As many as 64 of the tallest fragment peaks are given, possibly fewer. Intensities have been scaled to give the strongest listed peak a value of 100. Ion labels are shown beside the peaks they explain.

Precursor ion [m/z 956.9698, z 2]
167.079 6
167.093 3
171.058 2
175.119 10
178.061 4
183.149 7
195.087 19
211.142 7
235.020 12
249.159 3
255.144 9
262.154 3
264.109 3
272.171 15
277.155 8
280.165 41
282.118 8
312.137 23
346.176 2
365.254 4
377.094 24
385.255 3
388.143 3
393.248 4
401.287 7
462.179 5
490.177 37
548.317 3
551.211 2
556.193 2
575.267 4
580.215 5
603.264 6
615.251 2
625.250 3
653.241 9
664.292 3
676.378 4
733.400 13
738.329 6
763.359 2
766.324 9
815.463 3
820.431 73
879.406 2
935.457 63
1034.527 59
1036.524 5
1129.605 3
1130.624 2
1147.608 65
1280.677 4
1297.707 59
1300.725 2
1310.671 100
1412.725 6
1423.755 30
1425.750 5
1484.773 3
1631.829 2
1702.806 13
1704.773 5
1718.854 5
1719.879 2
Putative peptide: unknown
Neutral mass: 1911.925 Da

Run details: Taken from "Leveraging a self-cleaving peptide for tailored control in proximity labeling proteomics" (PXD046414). The biological material was derived from Homo sapiens. The proteins underwent trypsin digestion. The mass spectrometer was Q Exactive HF. The software merged each recognised isotope cluster into one peak at charge 1.